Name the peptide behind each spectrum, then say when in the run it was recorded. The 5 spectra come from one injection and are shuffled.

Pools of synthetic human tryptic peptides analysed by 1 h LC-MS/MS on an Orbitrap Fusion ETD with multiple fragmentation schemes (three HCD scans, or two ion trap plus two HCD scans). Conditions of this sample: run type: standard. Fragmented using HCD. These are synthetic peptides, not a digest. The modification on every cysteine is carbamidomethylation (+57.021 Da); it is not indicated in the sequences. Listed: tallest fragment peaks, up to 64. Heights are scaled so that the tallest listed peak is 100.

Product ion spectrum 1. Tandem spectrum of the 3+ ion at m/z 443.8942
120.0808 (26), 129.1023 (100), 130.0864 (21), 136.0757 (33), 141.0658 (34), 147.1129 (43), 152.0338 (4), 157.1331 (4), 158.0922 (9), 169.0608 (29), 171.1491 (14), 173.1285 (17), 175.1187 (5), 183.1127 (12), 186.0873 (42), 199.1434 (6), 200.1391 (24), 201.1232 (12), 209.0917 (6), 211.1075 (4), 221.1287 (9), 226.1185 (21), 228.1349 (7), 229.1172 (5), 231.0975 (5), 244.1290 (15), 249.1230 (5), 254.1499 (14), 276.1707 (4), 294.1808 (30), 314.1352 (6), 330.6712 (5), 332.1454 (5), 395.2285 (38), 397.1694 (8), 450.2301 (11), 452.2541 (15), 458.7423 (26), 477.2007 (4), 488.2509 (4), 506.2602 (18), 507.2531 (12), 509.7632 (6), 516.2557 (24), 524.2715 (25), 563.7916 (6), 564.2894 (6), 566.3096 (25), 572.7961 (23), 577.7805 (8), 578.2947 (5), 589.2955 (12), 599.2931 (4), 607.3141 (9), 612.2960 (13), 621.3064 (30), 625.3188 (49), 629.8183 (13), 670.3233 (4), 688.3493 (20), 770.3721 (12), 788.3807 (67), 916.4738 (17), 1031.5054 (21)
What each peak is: {"120.0808": "immonium F", "129.1023": "y(1)-H2O", "130.0864": "y(1)-NH3", "136.0757": "immonium Y", "147.1129": "y(1)", "158.0922": "a(2)", "169.0608": "b(2)-NH3", "186.0873": "b(2)", "200.1391": "int. NL-CO", "201.1232": "int. LD-CO", "221.1287": "int. TF-CO", "228.1349": "int. NL", "229.1172": "int. LD", "231.0975": "int. TE", "244.1290": "int. DK", "249.1230": "int. TF", "276.1707": "y(2)-H2O", "294.1808": "y(2)", "314.1352": "int. TET-H2O", "332.1454": "int. TET", "395.2285": "y(3)", "397.1694": "b(4)-NH3", "450.2301": "y(7)-NH3++", "458.7423": "y(7)++", "506.2602": "y(4)-H2O", "516.2557": "y(8)++", "524.2715": "y(4)", "563.7916": "y(9)-H2O++", "564.2894": "y(9)-NH3++", "572.7961": "y(9)++", "607.3141": "y(5)-H2O", "621.3064": "y(10)-NH3++", "625.3188": "y(5)", "629.8183": "y(10)++", "770.3721": "y(6)-H2O", "788.3807": "y(6)", "916.4738": "y(7)", "1031.5054": "y(8)"}
Possible sequences:
1) ANLDKYTETFK [very strong, 99%]
tR = 28.4 min

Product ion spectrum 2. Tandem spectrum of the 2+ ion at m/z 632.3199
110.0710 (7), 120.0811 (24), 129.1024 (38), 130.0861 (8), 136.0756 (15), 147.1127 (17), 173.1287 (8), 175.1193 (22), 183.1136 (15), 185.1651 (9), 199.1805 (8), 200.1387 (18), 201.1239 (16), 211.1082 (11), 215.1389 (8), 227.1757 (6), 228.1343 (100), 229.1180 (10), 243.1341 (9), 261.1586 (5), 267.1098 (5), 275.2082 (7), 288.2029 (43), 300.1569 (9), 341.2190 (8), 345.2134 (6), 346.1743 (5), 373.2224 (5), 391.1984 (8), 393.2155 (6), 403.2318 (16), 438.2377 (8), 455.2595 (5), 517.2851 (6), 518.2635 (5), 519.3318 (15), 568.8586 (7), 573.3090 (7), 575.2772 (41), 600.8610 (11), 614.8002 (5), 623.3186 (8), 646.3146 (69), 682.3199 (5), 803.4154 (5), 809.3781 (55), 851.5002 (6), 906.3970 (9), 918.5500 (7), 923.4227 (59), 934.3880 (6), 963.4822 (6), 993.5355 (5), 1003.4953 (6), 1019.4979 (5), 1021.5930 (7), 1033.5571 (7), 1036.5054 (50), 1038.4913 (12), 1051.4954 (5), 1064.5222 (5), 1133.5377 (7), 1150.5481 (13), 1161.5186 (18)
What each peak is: {"136.0756": "immonium Y", "175.1193": "y(1)", "200.1387": "a(2)", "201.1239": "int. DL-CO", "211.1082": "b(2)-NH3", "228.1343": "b(2)", "229.1180": "int. DL", "288.2029": "y(2)", "341.2190": "b(3)", "391.1984": "int. LNY", "403.2318": "y(3)", "438.2377": "b(4)-NH3", "455.2595": "b(4)", "575.2772": "y(5)", "623.3186": "precursor-H2O++", "646.3146": "y(6)", "809.3781": "y(7)", "906.3970": "y(8)-NH3", "923.4227": "y(8)", "1036.5054": "y(9)", "1150.5481": "y(10)"}
Possible sequences:
1) INLNYAGDDLR [very strong, 99%]
tR = 34.8 min

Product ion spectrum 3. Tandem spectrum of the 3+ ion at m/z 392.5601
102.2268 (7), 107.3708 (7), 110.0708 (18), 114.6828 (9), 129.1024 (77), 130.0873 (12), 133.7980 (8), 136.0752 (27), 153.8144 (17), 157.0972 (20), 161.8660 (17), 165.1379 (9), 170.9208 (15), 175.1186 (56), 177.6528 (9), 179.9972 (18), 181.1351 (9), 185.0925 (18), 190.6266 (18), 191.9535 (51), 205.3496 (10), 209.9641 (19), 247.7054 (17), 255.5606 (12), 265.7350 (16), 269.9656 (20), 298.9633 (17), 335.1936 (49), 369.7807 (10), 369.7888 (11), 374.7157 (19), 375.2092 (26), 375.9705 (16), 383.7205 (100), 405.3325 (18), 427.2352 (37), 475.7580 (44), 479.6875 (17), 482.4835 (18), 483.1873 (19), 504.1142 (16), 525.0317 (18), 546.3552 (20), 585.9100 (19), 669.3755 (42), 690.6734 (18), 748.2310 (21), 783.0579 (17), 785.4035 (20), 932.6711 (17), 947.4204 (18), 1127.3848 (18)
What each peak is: {"175.1186": "y(1)", "335.1936": "y(6)++", "374.7157": "y(7)-H2O++", "375.2092": "y(7)-NH3++", "383.7205": "y(7)++", "427.2352": "y(8)++", "475.7580": "y(9)++", "669.3755": "y(6)"}
Possible sequences:
1) KPPSPRPGSPR [very strong, 98%]
tR = 11.1 min

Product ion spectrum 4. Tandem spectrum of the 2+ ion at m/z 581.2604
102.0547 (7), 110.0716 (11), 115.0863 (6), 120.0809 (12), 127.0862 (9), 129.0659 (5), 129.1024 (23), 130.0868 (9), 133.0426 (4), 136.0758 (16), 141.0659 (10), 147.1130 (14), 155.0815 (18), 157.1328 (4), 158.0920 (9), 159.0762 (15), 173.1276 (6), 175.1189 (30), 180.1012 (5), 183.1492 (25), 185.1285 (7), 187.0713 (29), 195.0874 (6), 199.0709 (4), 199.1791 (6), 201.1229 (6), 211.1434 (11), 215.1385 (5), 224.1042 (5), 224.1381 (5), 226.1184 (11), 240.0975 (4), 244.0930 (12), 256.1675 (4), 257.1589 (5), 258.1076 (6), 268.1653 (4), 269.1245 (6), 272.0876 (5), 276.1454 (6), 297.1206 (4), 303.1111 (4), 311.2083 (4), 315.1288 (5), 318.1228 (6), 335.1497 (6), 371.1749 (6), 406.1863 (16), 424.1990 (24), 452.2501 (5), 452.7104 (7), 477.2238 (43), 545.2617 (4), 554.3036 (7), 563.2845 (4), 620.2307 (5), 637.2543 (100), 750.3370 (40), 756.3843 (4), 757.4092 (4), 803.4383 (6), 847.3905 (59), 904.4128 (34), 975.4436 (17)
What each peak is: {"127.0862": "int. GP-CO", "129.0659": "int. AG", "133.0426": "immonium C(cam)", "155.0815": "int. GP", "158.0920": "y(1)-NH3", "159.0762": "a(2)", "175.1189": "y(1)", "183.1492": "int. PL-CO", "187.0713": "b(2)", "211.1434": "int. PL", "226.1184": "int. AGP", "240.0975": "b(3)-H2O", "244.0930": "int. DAG", "258.1076": "b(3)", "268.1653": "int. GPL", "297.1206": "b(4)-H2O", "303.1111": "int. CAA", "315.1288": "b(4)", "318.1228": "y(2)-NH3", "335.1497": "y(2)", "371.1749": "int. PLC", "406.1863": "y(3)", "424.1990": "y(7)++", "452.7104": "y(8)++", "477.2238": "y(4)", "620.2307": "y(5)-NH3", "637.2543": "y(5)", "750.3370": "y(6)", "847.3905": "y(7)", "904.4128": "y(8)", "975.4436": "y(9)"}
Possible sequences:
1) ADAGPLCAACR [very strong, 99%]
tR = 23.1 min

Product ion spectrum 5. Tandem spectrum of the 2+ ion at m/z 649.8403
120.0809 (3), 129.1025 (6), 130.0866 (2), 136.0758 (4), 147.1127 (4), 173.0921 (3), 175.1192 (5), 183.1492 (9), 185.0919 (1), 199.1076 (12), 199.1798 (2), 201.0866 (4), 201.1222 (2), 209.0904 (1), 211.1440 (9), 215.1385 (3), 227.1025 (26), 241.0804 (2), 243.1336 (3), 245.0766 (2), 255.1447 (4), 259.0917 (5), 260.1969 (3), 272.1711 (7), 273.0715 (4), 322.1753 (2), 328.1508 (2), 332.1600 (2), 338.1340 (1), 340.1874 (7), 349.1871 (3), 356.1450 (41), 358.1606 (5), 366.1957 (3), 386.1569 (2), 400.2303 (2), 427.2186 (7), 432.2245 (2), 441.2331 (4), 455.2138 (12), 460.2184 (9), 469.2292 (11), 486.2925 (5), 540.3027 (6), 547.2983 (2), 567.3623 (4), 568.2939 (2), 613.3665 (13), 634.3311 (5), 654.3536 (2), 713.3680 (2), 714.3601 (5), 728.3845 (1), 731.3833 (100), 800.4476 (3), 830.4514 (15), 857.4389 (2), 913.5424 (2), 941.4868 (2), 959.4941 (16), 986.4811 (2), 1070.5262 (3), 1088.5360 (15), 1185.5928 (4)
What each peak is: {"120.0809": "immonium F", "175.1192": "y(1)", "183.1492": "a(2)", "185.0919": "int. PS", "199.1076": "int. PE-CO", "209.0904": "int. PE-H2O", "211.1440": "b(2)", "227.1025": "int. PE", "241.0804": "int. EE-H2O", "255.1447": "y(2)-NH3", "259.0917": "int. EE", "272.1711": "y(2)", "322.1753": "b(3)-H2O", "332.1600": "int. PSF", "338.1340": "int. PEE-H2O", "340.1874": "b(3)", "356.1450": "int. PEE", "358.1606": "int. EEV", "366.1957": "y(6)++", "400.2303": "y(3)", "441.2331": "a(4)", "455.2138": "int. PEEV", "460.2184": "int. PSFQ", "469.2292": "b(4)", "540.3027": "a(5)", "547.2983": "y(4)", "568.2939": "b(5)", "634.3311": "y(5)", "713.3680": "y(6)-H2O", "714.3601": "y(6)-NH3", "731.3833": "y(6)", "830.4514": "y(7)", "941.4868": "y(8)-H2O", "959.4941": "y(8)", "1070.5262": "y(9)-H2O", "1088.5360": "y(9)", "1185.5928": "y(10)"}
Possible sequences:
1) LPEEVPSFQPR [very strong, 99%]
tR = 35.5 min